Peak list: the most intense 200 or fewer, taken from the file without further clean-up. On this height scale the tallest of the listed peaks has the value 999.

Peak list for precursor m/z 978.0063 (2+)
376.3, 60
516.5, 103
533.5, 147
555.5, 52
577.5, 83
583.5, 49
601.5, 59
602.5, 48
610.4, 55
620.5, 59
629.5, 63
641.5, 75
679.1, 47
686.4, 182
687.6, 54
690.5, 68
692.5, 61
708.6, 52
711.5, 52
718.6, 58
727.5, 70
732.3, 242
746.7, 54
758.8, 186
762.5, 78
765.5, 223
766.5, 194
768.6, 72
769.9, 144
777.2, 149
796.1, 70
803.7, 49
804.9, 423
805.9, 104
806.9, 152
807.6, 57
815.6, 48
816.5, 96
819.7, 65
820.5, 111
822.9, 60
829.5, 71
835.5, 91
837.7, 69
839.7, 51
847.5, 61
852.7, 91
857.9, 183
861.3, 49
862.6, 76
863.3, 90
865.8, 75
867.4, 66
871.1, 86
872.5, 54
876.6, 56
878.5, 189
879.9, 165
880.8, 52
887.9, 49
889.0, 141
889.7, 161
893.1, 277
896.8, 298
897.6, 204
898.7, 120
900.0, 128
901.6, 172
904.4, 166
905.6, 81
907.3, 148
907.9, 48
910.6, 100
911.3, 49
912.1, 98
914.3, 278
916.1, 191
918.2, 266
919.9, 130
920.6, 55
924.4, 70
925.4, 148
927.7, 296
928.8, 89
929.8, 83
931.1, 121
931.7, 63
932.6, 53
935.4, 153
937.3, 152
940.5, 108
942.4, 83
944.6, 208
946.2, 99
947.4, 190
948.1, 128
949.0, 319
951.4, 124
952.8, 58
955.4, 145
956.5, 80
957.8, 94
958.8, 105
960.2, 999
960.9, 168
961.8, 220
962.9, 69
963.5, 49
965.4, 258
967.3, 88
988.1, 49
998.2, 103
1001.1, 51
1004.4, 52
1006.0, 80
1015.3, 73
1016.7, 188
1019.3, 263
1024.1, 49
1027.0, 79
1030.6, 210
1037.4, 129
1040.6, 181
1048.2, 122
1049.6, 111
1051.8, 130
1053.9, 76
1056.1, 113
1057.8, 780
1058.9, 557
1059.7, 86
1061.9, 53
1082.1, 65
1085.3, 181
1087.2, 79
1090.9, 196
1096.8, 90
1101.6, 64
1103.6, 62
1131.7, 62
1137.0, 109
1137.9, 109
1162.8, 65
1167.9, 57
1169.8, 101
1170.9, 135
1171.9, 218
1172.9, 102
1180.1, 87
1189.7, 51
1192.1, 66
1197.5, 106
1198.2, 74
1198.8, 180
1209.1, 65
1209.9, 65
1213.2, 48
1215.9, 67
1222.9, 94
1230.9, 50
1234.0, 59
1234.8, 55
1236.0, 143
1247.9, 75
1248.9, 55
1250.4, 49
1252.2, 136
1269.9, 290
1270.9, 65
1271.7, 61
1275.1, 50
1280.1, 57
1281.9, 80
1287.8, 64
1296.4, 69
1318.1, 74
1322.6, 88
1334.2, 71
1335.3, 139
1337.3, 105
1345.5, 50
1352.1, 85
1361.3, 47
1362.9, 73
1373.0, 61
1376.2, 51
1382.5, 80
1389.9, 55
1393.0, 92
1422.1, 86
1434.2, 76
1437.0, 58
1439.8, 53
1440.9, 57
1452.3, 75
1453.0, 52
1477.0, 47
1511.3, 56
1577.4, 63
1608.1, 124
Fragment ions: no assignments
Rank 1: unassigned

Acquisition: The sample comes from Selaginella moellendorffii. The sample: run type: fraction series; material: green tissue; extract: native protein extract, size exclusion chromatography; fraction: SEC fraction 04. Protein cleavage by trypsin. Recorded on Orbitrap Fusion Lumos. Fragment tolerance: 0.5 m/z.